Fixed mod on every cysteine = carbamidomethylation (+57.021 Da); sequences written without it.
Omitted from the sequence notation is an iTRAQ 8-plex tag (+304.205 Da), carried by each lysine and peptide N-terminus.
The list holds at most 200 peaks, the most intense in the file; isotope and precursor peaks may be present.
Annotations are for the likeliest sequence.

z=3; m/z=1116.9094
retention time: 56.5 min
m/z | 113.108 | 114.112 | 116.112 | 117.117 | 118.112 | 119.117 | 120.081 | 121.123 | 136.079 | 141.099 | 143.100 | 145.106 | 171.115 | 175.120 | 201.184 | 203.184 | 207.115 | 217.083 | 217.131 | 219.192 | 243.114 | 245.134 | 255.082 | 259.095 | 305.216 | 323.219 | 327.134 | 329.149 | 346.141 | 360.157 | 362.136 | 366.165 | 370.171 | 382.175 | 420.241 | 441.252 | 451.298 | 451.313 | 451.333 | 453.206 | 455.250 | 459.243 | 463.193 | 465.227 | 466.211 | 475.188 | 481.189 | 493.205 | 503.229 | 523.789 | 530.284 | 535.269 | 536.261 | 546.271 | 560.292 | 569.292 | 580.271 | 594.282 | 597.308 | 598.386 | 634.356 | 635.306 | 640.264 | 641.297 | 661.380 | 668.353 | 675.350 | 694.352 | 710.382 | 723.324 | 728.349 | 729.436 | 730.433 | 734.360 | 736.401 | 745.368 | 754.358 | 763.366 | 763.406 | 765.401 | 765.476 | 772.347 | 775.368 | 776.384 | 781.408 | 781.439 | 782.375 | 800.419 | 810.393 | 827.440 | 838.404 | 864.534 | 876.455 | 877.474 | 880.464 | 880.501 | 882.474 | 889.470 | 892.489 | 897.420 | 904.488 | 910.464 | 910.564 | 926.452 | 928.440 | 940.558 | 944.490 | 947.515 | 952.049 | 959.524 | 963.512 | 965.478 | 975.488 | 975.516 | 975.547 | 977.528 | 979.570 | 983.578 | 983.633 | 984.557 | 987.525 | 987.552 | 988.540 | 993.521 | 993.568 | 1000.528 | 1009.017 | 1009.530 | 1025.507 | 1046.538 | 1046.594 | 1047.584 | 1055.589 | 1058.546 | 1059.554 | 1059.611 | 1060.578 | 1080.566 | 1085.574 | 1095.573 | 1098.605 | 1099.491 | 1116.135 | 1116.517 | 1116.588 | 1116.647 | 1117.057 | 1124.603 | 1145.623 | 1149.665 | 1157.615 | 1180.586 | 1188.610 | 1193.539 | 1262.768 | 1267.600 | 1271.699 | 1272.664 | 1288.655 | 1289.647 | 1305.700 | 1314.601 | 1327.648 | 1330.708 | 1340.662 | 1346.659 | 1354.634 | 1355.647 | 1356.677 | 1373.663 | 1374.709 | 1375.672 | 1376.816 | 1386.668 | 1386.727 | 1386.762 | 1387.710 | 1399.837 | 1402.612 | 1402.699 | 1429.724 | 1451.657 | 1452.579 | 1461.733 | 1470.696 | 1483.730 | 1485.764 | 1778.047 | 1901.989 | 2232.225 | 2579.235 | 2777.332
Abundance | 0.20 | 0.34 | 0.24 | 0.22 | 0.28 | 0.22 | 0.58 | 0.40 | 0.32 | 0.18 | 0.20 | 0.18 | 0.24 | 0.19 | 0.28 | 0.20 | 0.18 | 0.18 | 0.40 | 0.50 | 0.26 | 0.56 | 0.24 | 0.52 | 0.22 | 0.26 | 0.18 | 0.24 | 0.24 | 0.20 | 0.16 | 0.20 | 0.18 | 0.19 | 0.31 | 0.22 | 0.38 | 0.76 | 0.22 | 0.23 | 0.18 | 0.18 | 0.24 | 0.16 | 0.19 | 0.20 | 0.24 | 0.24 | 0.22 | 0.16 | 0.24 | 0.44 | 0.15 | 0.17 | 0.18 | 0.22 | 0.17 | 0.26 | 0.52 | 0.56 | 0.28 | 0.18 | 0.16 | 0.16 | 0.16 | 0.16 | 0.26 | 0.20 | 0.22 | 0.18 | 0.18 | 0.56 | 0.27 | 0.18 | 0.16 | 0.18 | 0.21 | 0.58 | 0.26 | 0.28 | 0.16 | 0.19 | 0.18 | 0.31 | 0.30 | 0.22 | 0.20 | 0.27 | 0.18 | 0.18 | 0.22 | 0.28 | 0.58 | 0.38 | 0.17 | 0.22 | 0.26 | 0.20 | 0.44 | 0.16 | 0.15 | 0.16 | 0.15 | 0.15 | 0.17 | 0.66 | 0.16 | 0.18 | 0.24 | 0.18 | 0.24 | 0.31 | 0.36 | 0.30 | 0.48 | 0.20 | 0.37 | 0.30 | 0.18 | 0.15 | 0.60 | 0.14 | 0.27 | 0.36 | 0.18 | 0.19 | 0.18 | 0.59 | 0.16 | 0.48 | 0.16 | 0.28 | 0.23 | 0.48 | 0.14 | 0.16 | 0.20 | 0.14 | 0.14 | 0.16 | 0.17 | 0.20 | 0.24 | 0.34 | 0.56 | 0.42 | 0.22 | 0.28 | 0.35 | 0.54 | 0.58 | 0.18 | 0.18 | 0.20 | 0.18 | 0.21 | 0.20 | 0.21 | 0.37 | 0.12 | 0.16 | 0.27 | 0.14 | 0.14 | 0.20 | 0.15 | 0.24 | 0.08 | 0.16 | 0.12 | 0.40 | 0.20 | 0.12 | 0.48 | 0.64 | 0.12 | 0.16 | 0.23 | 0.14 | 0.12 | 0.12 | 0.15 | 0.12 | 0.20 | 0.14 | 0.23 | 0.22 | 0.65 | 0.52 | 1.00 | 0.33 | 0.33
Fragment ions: 113.11 tag reporter, 114.11 tag reporter, 116.11 tag reporter, 117.12 tag reporter, 118.11 tag reporter, 119.12 tag reporter, 121.12 tag reporter, 420.24 b1+, 451.31 y1+, 535.27 b2+, 598.39 y2+, 635.31 y7-H2O++, 729.44 y3+, 730.43 y3+ iso1, 745.37 b4-H2O+, 763.37 b4+, 876.46 b5+, 892.49 y4+, 975.52 b6+, 993.52 y5+, 1145.62 b8+, 1356.68 b10-H2O+, 1374.71 b10+
Best hit: DDVELVAVNDPFINTDYMTYMFK
Match probability: 0.99
Chemical formula: C138[13C]14H230N32[15N]2O46S2 | Monoisotopic mass: 3347.6555 Da | Mass error: +15.2 ppm | Share of listed intensity explained: 16% | Bonds covered: 12 of 22 | Neutral mass: 3347.706 Da | Order not fixed by the main ion series: V3-E4, A7-V8, N9-D10, P11-M18

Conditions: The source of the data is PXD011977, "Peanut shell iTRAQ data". This sample is of Arachis hypogaea origin. The sample: run type: fraction series; material: shell; extract: high-pH reversed-phase peptide fraction; itraq channels: mixed treatment conditions. Protein digestion was performed with trypsin. Acquisition instrument: TripleTOF 5600.